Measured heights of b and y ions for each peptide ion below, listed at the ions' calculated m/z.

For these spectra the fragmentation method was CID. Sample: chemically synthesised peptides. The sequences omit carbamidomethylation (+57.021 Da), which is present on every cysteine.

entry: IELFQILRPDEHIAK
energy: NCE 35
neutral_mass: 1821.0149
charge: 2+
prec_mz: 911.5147
ms2:
  331.2340: 30  # y3
  356.2180: 40  # b3
  468.2929: 100  # y4
  503.2864: 20  # b4
  596.3458: 10  # y10^2
  597.3355: 270  # y5
  613.3506: 30  # b10^2
  631.3450: 40  # b5
  660.3751: 40  # y11^2
  712.3624: 10  # y6
  733.9094: 120  # y12^2
  744.4291: 70  # b6
  746.4014: 1000  # b12^2
  790.4514: 430  # y13^2
  802.9434: 590  # b13^2
  809.4152: 260  # y7
  838.4620: 670  # b14^2
  854.9727: 50  # y14^2
  857.5131: 50  # b7
  965.5163: 140  # y8
  1013.6143: 510  # b8
  1078.6003: 120  # y9
  1191.6844: 80  # y10
  1225.6940: 630  # b10
  1319.7430: 40  # y11
  1354.7366: 280  # b11
  1466.8114: 20  # y12
  1491.7954: 110  # b12
  1579.8955: 20  # y13
  1604.8795: 100  # b13
  1675.9166: 10  # b14

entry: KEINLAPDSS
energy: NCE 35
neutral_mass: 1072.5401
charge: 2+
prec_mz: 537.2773
ms2:
  193.0819: 10  # y2
  299.6816: 20  # b5^2
  335.2001: 20  # b6^2
  371.2289: 40  # b3
  405.1616: 790  # y4
  441.2400: 30  # b8^2
  476.1987: 500  # y5
  484.7560: 210  # b9^2
  485.2718: 130  # b4
  589.2828: 30  # y6
  598.3559: 450  # b5
  669.3930: 1000  # b6
  703.3257: 50  # y7
  816.4098: 20  # y8
  881.4727: 60  # b8
  968.5048: 30  # b9

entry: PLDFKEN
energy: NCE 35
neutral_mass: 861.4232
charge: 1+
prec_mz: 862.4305
ms2:
  326.1711: 152  # b3
  390.1983: 76  # y3
  473.2395: 304  # b4
  537.2667: 304  # y4
  601.3344: 646  # b5
  652.2937: 190  # y5
  730.3770: 1000  # b6
  765.3777: 25  # y6

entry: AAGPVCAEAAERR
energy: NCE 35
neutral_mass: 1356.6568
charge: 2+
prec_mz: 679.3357
ms2:
  297.1557: 80  # b4
  331.2201: 560  # y2
  366.1934: 30  # y6^2
  396.2242: 110  # b5
  401.7119: 50  # y7^2
  460.2627: 40  # y3
  481.7273: 120  # y8^2
  531.2997: 60  # y4
  556.2548: 170  # b6
  579.7878: 330  # y10^2
  592.2798: 50  # b12^2
  602.3369: 630  # y5
  608.2986: 1000  # y11^2
  627.2919: 110  # b7
  643.8171: 160  # y12^2
  731.3795: 50  # y6
  756.3345: 280  # b8
  802.4166: 100  # y7
  827.3716: 110  # b9
  898.4088: 100  # b10
  962.4473: 90  # y8
  1027.4513: 360  # b11
  1183.5525: 460  # b12
  1215.5898: 10  # y11

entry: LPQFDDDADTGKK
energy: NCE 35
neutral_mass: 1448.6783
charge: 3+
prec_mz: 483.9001
ms2:
  211.1441: 55  # b2
  217.1421: 73  # y4^2
  274.6556: 18  # y5^2
  310.1741: 236  # y6^2
  332.2292: 36  # y3
  367.6876: 127  # y7^2
  425.2010: 109  # y8^2
  433.2769: 109  # y4
  548.3038: 146  # y5
  556.2487: 200  # y10^2
  601.2980: 55  # b5
  619.3409: 36  # y6
  620.2780: 345  # y11^2
  668.8044: 1000  # y12^2
  716.3250: 73  # b6
  734.3679: 18  # y7
  831.3519: 182  # b7
  1017.4160: 36  # b9